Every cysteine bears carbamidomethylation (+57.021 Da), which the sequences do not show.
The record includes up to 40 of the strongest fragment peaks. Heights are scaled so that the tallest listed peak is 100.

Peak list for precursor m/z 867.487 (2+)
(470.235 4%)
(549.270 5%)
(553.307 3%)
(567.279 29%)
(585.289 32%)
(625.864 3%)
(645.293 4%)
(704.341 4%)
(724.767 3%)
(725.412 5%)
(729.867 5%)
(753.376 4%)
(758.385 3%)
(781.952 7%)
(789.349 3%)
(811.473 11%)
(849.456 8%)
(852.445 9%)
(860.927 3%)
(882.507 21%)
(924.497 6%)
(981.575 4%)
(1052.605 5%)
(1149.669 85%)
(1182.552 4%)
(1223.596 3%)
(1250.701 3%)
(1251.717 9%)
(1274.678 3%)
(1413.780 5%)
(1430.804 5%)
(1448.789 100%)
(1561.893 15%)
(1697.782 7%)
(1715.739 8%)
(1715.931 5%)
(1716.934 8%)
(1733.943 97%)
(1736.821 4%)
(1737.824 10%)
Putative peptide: GDLPTTPAVAPTLEPVR, 90%
Formula: C77H128N20O25; Specificity: one end was not made by the enzyme
Fragment ions:
(470.235 4%) none
(549.270 5%) none
(553.307 3%) none
(567.279 29%) b(6)-H2O
(585.289 32%) b(6)
(625.864 3%) y(12)^2+
(645.293 4%) none
(704.341 4%) none
(724.767 3%) none
(725.412 5%) none
(729.867 5%) none
(753.376 4%) b(8)
(758.385 3%) none
(781.952 7%) none
(789.349 3%) none
(811.473 11%) y(7)
(849.456 8%) none
(852.445 9%) b(9)
(860.927 3%) none
(882.507 21%) y(8)
(924.497 6%) none
(981.575 4%) y(9)
(1052.605 5%) y(10)
(1149.669 85%) y(11)
(1182.552 4%) none
(1223.596 3%) none
(1250.701 3%) y(12)
(1251.717 9%) none
(1274.678 3%) none
(1413.780 5%) none
(1430.804 5%) y(14)-H2O
(1448.789 100%) y(14)
(1561.893 15%) y(15)
(1697.782 7%) none
(1715.739 8%) none
(1715.931 5%) none
(1716.934 8%) none
(1733.943 97%) precursor
(1736.821 4%) none
(1737.824 10%) none

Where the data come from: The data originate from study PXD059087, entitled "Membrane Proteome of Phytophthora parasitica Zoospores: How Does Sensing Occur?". The sample was prepared from Phytophthora nicotianae. Conditions of this sample: material: zoospore flagella membrane fraction; time: zoospore stage; medium: V8 liquid medium, then 2% water agar for 7 days, zoospores released in water; extract: membrane-enriched (Mem-PER), SDS-PAGE gel band in-gel tryptic digest. Proteolytic enzyme: trypsin. The instrument in this experiment was timsTOF Pro.